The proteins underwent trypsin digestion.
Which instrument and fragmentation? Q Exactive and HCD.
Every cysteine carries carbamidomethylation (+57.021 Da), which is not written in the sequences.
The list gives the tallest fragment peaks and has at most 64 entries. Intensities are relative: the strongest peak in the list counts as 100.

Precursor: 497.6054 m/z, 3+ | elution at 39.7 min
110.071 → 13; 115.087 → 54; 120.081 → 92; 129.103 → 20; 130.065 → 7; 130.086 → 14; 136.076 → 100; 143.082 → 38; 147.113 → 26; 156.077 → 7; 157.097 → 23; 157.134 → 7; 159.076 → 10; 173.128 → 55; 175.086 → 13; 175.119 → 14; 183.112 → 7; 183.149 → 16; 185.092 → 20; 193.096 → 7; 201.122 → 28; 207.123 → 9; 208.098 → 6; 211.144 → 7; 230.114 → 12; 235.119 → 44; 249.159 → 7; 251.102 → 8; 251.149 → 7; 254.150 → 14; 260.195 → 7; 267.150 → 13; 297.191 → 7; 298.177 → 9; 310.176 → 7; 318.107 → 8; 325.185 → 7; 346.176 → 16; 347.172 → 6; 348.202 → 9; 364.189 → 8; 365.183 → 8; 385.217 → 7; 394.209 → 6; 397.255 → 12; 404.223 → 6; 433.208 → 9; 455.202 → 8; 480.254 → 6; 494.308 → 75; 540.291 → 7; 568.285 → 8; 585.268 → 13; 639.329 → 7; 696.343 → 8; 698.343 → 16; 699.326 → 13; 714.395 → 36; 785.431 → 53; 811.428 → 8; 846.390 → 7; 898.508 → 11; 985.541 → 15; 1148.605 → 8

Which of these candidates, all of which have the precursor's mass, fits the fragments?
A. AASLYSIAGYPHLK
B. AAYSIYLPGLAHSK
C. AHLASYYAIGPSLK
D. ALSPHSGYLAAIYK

A, i.e. AASLYSIAGYPHLK.

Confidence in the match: confident
Ion assignments: imm(H) = 110.071 | a2 = 115.087 | y1-H2O = 129.103 | y1-NH3 = 130.086 | imm(Y) = 136.076 | b2 = 143.082 | y1 = 147.113 | int. AS = 159.076 | int. SL-CO = 173.128 | int. SL-H2O = 183.112 | int. SL = 201.122 | int. PH-CO = 207.123 | b3 = 230.114 | int. PH = 235.119 | int. YS = 251.102 | int. HL = 251.149 | y2 = 260.195 | b4-H2O = 325.185 | int. SLY-H2O = 346.176 | int. PHL = 348.202 | int. SLY = 364.189 | y3 = 397.255 | int. GYPH = 455.202 | y4 = 494.308 | y6 = 714.395 | y7 = 785.431 | y8 = 898.508 | y9 = 985.541 | y10 = 1148.605